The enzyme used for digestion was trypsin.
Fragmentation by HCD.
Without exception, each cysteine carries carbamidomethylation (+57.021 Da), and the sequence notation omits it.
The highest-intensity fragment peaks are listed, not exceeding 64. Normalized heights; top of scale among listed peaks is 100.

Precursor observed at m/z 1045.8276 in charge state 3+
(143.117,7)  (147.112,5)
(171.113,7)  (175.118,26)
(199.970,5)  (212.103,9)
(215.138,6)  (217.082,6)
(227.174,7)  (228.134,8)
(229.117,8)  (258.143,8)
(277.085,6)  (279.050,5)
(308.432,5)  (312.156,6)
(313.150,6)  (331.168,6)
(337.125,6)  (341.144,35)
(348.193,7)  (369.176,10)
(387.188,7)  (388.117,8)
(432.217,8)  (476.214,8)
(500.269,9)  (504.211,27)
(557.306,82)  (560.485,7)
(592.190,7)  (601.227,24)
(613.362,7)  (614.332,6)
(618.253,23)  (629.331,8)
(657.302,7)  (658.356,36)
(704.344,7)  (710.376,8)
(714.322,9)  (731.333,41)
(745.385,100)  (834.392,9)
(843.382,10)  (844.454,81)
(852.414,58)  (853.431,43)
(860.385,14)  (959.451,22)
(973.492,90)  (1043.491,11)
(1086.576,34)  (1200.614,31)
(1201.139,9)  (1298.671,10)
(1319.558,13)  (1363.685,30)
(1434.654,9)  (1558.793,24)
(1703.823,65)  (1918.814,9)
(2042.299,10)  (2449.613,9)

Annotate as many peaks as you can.
175.118: y1, 557.306: y5, 658.356: y6, 745.385: y7, 844.454: y8, 973.492: y9, 1086.576: y10, 1200.614: y11, 1363.685: y12, 1703.823: y16, 852.414: y16^2, 171.113: b2, 258.143: b3, 387.188: b4, 500.269: b5, 613.362: b6, 1043.491: b10, 1319.558: b12, 369.176: b4-H2O, 710.376: b7-H2O, 143.117: a2, 212.103: int. PGG, 217.082: int. SE, 227.174: int. IL, 228.134: int. NL, 229.117: int. LD, 277.085: int. EM(+15.99), 341.144: int. PGGE, 504.211: int. PGGEY, 618.253: int. PGGEYN

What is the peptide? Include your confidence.
GLSEILDADEEM(+15.99)IPGGEYNLEVSTPGLDR
Estimated probability: 0.99
Not ruled out: none found

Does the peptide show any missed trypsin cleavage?
Missed sites: 0.

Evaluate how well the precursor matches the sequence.
The m/z calculates to 1045.8273, so the error is +0.3 ppm.

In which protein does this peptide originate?
Ribosome maturation factor RimP (rimP, Q6MMS8, Bdellovibrio bacteriovorus), residues 63 to 91.